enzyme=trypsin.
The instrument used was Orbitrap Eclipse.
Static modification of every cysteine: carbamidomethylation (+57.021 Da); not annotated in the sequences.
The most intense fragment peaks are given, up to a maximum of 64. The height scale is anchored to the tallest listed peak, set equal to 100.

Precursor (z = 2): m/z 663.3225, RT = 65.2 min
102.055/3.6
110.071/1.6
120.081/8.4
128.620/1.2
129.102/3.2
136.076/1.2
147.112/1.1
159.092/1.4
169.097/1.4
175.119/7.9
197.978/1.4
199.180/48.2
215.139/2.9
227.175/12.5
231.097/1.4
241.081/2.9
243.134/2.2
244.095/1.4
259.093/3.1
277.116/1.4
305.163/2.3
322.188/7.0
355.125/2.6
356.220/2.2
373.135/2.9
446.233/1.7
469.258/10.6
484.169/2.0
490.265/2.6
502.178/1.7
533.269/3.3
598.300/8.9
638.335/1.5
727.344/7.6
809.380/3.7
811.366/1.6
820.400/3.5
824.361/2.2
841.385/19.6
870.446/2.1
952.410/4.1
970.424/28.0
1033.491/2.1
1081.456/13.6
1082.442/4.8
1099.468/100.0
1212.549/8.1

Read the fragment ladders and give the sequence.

With m/z 663.3225 and charge 2+, the precursor has a neutral mass of 1324.630 Da.

y ladder (C-terminus first), start = water + proton (19.018):
y1 175.119: +156.101 = R
y2 322.188: +147.069 = F
y3 469.258: +147.070 = F
y4 598.300: +129.042 = E
y5 727.344: +129.044 = E
y6 841.385: +114.041 = N
y7 970.424: +129.039 = E
y8 1099.468: +129.044 = E
y9 1212.549: +113.081 = L/I
Last y ion to whole peptide (MH+): 113.09 = L/I

Stepping through the b ions from the N-terminus, beginning from a proton (1.007):
b2 227.175: +226.168 = perhaps L/I + L/I
b3 356.220: +129.045 = E

With a calculated mass of 1324.630 Da, LIEENEEFFR is the matched peptide. Note that the steps do not separate L from I.

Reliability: 0.99
Annotated peaks: imm E 102.055, imm F 120.081, y1 175.119, a2 199.180, internal IE-CO 215.139, b2 227.175, internal EE-CO 231.097, internal EE-H2O 241.081, internal IE 243.134, internal EN 244.095, internal EE 259.093, y2-NH3 305.163, y2 322.188, internal EEN-H2O 355.125, b3 356.220, internal EEN 373.135, y3 469.258, internal EENE 502.178, y4 598.300, y5 727.344, y6-NH3 824.361, y6 841.385, y7-H2O 952.410, y7 970.424, y8-H2O 1081.456, y8-NH3 1082.442, y8 1099.468, y9 1212.549